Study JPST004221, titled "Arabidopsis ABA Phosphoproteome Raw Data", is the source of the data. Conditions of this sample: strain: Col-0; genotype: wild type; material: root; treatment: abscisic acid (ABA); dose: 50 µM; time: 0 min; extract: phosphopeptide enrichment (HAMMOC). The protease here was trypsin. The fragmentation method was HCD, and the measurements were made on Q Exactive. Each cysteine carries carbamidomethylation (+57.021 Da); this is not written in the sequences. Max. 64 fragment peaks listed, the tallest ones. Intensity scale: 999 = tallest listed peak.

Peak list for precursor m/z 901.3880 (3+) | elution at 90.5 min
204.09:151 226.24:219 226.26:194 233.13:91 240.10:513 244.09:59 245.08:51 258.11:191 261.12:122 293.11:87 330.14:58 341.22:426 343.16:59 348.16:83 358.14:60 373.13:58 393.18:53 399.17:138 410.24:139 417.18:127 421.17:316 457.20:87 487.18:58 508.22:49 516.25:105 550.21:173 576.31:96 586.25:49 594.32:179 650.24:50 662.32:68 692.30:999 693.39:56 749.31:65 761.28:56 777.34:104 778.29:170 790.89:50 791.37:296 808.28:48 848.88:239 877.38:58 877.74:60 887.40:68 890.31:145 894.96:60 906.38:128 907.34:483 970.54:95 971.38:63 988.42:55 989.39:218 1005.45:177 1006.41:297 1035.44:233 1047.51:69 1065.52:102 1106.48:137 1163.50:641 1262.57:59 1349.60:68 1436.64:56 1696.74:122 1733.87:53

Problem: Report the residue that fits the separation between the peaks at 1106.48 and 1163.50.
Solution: The match is glycine (G): gap 57.02, residue mass 57.02.

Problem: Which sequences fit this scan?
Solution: (ac)-SQYENNEVPYSSVGADEVPSS(ph)PPK
How sure: 99%

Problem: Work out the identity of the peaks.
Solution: 692.30: y6, 1163.50: y11, 240.10: b2-H2O, 907.34: b7, 341.22: y3, 421.17: b3, 1006.41: b8, 791.37: y7, 848.88: y16^2, 1035.44: y9, 989.39: b8-NH3, 258.11: b2, 594.32: y6-H3PO4, 550.21: b4, 778.29: b6, 890.31: b7-NH3, 410.24: y4-H3PO4, 1106.48: y10, 261.12: PY internal, 1696.74: y16, 1065.52: y11-H3PO4, 233.13: PY-CO internal, 457.20: NNEV internal, 293.11: YE internal, 348.16: PYS internal, 1349.60: y13, 358.14: ENN internal, 244.09: EN internal, 343.16: NEV internal, 1262.57: y12, 373.13: GADE internal, 330.14: PYS-H2O internal, 487.18: ENNE internal, 761.28: b6-NH3, 693.39: y7-H3PO4, 1436.64: y14, 393.18: a3, 245.08: DE internal, 508.22: y4

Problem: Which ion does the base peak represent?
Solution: The ion y6 gives the peak at m/z 692.30; it corresponds to the last 6 residues (PSSPPK), charge 1+.

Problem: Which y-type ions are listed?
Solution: y3, y4, y6, y7, y9, y10, y11, y12, y13, y14 and y16.